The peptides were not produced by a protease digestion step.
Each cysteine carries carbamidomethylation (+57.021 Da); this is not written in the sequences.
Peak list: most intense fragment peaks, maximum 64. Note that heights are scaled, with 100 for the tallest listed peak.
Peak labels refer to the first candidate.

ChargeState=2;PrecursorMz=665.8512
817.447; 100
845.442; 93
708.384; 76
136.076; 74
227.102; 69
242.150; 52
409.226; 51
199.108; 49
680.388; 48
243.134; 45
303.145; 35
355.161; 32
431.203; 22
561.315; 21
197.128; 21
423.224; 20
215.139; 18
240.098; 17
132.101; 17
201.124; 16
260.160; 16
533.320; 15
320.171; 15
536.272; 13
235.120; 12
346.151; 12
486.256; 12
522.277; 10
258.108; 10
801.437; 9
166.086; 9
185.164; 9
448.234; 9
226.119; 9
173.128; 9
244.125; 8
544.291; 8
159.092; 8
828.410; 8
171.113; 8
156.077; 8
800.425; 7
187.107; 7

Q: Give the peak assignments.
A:
132.101 → y1
136.076 → immonium Y
199.108 → internal-PE-CO
227.102 → internal-PE
235.120 → internal-HP
240.098 → internal-EQ-H2O
242.150 → y2-H2O
243.134 → y2-NH3
258.108 → internal-EQ
260.160 → y2
303.145 → b2-NH3
320.171 → b2
355.161 → internal-PEQ
423.224 → b6^2
431.203 → b3-NH3
448.234 → b3
486.256 → y4
533.320 → a4
536.272 → b8^2
544.291 → b4-NH3
561.315 → b4
680.388 → a5
708.384 → b5
817.447 → a6
828.410 → b6-NH3
845.442 → b6

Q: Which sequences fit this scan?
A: YRQLFHPEQL
Posterior probability: 99%